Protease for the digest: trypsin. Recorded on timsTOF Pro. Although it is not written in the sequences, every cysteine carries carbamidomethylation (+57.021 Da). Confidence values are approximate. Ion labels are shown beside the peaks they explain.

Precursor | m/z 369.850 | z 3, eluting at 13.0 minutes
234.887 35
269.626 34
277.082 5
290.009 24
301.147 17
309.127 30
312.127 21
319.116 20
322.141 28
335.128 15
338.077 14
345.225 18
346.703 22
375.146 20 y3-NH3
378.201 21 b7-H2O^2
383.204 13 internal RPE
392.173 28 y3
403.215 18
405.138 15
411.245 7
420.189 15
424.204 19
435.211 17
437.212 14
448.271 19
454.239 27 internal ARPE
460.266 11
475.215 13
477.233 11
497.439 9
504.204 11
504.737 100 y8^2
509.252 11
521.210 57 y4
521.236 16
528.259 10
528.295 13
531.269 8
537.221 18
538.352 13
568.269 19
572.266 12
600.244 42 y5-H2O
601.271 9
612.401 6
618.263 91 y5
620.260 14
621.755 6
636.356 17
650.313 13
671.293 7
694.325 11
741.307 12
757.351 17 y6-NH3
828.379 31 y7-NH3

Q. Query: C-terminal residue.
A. R, that is, arginine.

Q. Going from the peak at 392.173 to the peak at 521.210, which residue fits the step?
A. The gap is 129.037, which matches glutamate (E), residue mass 129.043.

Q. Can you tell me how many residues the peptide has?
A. 9 residues in total.

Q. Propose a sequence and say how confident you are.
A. VYARPEGCR [0.98]